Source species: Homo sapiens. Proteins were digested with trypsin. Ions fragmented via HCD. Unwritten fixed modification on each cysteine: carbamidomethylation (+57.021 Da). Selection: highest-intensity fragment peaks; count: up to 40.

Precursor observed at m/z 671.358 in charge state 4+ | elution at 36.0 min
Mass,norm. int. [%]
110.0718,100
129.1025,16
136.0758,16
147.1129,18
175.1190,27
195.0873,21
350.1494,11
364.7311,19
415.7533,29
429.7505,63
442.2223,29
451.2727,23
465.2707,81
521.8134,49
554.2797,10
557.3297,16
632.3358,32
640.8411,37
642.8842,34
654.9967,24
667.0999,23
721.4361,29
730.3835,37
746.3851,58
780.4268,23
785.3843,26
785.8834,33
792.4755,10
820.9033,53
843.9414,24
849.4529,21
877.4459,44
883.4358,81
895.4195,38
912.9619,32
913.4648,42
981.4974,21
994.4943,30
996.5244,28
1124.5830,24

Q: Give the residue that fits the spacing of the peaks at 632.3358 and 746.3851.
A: The interval measures 114.0493 and matches asparagine (N), residue mass 114.0429.

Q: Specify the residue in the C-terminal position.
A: It is arginine (R).

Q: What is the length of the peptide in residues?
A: 25 residues.

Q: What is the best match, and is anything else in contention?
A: HGKTALLHALASSDGVQIHNTENIR, 99%

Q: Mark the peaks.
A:
Imm-H	110.07
b9 2+	465.27
y7	883.44
b8 2+	429.75
y6	746.39
y15 2+	820.90
b10 2+	521.81
y16 2+	877.45
y17 2+ M+1	913.46
b15 2+	730.38
y11 2+	640.84
y14 2+ M+1	785.88
y17 2+	912.96
y5	632.34
b7	721.44
y7 2+	442.22
y8	996.52
y1	175.12
y14 2+	785.38
b17 2+	843.94
y9	1124.58
p-NH3 4+	667.10
b2	195.09
y18 2+	981.50
b11 2+	557.33
y9-NH3 2+	554.28

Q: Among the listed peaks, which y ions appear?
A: y1, y5, y6, y7, y8, y9, y11, y14, y15, y16, y17 and y18.

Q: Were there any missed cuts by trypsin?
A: Yes, 1: after K3.

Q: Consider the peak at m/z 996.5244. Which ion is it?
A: m/z 996.5244 is assigned as y8, that is, the last 8 residues (IHNTENIR), charge 1+.